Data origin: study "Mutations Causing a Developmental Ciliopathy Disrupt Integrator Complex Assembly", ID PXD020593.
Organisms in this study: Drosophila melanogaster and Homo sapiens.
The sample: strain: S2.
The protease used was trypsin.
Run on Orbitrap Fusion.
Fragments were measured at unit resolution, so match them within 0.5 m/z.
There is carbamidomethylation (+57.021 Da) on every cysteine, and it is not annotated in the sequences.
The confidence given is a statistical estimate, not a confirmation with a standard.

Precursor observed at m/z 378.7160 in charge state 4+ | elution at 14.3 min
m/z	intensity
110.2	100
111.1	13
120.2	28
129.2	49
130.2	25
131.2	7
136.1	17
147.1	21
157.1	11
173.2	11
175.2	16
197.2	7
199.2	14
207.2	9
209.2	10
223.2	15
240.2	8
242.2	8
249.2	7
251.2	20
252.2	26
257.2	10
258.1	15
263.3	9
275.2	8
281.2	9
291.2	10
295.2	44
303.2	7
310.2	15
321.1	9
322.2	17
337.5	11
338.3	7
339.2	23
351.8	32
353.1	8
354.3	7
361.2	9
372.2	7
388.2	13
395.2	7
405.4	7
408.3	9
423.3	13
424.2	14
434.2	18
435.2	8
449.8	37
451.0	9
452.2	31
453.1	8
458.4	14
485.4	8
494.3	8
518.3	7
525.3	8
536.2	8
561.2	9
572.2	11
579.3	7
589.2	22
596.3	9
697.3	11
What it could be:
- HNSLHLLTAHLQK (99%)
PTMs: none; Chemical formula: C67H110N22O18; Theoretical neutral mass: 1510.8368 Da; Error: -1.3 ppm; Cleavages seen: 11 of 12; From protein: Relative of woc, isoform C (row, A0A0B4KER0); Taxon: Drosophila melanogaster; Precursor neutral mass: 1510.835 Da; Order not shown by the fragments: H1-N2
Fragment matches: {"immonium H": 110.2, "y1-H2O": 129.2, "y1": 147.1, "b2": 252.2, "y2-H2O": 257.2, "y2-NH3": 258.1, "y2": 275.2, "b5++": 295.2, "b3-H2O": 321.1, "b3-NH3": 322.2, "b3": 339.2, "b6++": 351.8, "y3": 388.2, "b7++": 408.3, "a4": 424.2, "b8-H2O++": 449.8, "b4": 452.2, "b4 M+1": 453.1, "b9++": 494.3, "y4": 525.3, "b5-NH3": 572.2, "b5": 589.2, "y5": 596.3}